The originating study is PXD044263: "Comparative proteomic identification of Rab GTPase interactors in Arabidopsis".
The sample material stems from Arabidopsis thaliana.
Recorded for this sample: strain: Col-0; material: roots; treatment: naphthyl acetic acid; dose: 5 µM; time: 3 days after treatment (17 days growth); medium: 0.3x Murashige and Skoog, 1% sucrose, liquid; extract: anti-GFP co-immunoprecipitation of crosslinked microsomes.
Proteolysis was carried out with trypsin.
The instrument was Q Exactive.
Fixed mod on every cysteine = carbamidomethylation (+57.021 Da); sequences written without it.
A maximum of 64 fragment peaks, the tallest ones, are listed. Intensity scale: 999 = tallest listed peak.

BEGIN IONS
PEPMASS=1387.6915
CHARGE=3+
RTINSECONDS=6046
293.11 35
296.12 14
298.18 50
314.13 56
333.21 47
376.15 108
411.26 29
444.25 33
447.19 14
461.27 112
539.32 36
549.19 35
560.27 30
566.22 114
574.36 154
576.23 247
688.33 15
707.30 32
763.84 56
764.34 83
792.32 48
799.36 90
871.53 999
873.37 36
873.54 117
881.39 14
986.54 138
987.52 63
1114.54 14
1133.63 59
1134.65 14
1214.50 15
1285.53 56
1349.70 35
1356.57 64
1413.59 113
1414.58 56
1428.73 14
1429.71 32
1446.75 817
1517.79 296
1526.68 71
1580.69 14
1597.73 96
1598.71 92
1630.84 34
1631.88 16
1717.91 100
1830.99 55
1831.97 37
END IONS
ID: YSSNNPESSTFAAGLAYETLAGVISLAPSEFDPSLIQSVK
Probability: 99%
Not ruled out: none close
Molecular formula: C186H286N44O64
Matched intensity: 82%
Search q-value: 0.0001
Neutral mass: 4160.053 Da
Matched peaks: internal YE at 293.11, internal PES-H2O at 296.12, internal PSL at 298.18, internal PES at 314.13, y3 at 333.21, internal PSLI at 411.26, y4-NH3 at 444.25, internal FDPS at 447.19, y4 at 461.27, internal PSLIQ at 539.32, b5-NH3 at 549.19, b5 at 566.22, y5 at 574.36, internal PSEFD at 576.23, b7 at 792.32, y8 at 871.53, y9 at 986.54, y10 at 1133.63, b11 at 1214.50, b12 at 1285.53, y12 at 1349.70, b13 at 1356.57, b14 at 1413.59, y13-H2O at 1428.73, y13-NH3 at 1429.71, y13 at 1446.75, y14 at 1517.79, b15 at 1526.68, b16-NH3 at 1580.69, b16 at 1597.73, y16 at 1717.91, y17 at 1830.99